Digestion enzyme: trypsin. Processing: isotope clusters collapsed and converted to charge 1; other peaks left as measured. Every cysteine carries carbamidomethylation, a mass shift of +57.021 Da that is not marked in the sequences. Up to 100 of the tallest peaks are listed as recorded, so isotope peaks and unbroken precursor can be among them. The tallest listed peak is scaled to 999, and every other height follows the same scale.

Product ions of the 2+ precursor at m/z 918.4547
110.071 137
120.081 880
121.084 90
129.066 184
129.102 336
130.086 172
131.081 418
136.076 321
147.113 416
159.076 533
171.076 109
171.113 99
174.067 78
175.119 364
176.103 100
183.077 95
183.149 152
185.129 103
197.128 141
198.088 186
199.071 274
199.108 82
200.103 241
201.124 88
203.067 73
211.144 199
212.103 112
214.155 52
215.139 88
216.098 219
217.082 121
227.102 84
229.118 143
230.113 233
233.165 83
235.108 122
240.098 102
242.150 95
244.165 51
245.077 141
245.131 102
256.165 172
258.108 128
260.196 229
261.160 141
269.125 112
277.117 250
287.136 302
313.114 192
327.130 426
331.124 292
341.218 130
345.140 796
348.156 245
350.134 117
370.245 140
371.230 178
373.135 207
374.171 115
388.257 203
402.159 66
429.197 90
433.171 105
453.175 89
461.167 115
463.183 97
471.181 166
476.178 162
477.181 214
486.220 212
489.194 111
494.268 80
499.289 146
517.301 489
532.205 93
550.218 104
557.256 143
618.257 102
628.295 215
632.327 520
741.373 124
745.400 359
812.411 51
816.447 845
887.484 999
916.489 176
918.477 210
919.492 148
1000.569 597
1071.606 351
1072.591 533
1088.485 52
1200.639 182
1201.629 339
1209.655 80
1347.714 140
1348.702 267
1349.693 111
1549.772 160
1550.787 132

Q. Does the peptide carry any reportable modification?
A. No, none.

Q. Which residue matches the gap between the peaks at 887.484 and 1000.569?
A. It works out to 113.085, which fits leucine or isoleucine (L/I) (residue mass 113.084).

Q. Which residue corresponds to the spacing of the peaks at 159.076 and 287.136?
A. The interval measures 128.060 and matches glutamine (Q), residue mass 128.059.

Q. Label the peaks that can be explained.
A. 147.113 [y1], 260.196 [y2], 388.257 [y3], 517.301 [y4], 632.327 [y5], 745.400 [y6], 816.447 [y7], 887.484 [y8], 1000.569 [y9], 1071.606 [y10], 1200.639 [y11], 1347.714 [y12], 1549.772 [y14], 159.076 [b2], 287.136 [b3], 374.171 [b4], 489.194 [b5], 129.102 [y1-H2O], 130.086 [y1-NH3], 370.245 [y3-H2O], 371.230 [y3-NH3], 499.289 [y4-H2O], 269.125 [b3-H2O], 471.181 [b5-H2O], 618.257 [b6-H2O], 131.081 [a2], 185.129 [int AL], 198.088 [int QS-H2O], 200.103 [int AQ], 201.124 [int LD-CO], 203.067 [int SD], 214.155 [int QI-CO], 216.098 [int QS], 217.082 [int DE-CO], 229.118 [int LD], 230.113 [int EQ-CO], 240.098 [int EQ-H2O], 242.150 [int QI], 245.077 [int DE], 256.165 [int ALA], 258.108 [int EQ], 277.117 [int FE], 313.114 [int QSD-H2O], 331.124 [int QSD], 348.156 [int FEA], 350.134 [int SDF], 373.135 [int DEQ], 402.159 [int AQSD], 429.197 [int ALDE], 463.183 [int DFEA], 486.220 [int LDEQ], 120.081 [imm F], 121.084 [imm F 13C], 1550.787 [y14 13C]

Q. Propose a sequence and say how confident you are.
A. SAQSDFEALAALDEQIK
Chance of being right: 99%

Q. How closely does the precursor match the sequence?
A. The m/z should be 918.4547 in theory, so the error is 0.0 ppm.

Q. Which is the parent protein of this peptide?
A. Spectrin alpha chain isoform X1 (LOC118262349, A0A9R0DVP7, Spodoptera frugiperda), residues 2115 to 2131; it is shared, with other genes numbering 1.

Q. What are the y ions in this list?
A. y1, y2, y3, y4, y5, y6, y7, y8, y9, y10, y11, y12 and y14.